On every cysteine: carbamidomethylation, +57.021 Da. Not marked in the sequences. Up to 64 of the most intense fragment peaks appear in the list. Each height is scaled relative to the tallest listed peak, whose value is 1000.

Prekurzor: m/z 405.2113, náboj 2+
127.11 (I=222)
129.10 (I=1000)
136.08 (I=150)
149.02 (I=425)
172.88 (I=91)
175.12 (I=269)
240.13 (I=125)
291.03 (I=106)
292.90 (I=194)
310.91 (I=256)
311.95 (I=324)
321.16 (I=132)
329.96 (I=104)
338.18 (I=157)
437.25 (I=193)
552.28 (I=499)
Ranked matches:
1) GSLDVYR | confident
Molecular formula: C35H56N10O12
Precursor mass error: +0.2 ppm
Intensity explained: 36%
Bond coverage: 4 of 6
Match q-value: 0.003
Source protein: Dual specificity mitogen-activated protein kinase kinase 5 (Map2k5, Q62862)
Location: 247-253
Measured neutral mass: 808.408 Da
Annotation:
- 552.28: y4
- 175.12: y1
- 437.25: y3
- 338.18: y2
- 136.08: immonium Y
- 321.16: y2-NH3
- 240.13: b3-H2O

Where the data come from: Source species: Rattus norvegicus. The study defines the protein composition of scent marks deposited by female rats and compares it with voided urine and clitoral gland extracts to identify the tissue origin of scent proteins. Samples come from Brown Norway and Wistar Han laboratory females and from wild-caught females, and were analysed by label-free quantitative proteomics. Digestion of the proteins employed trypsin.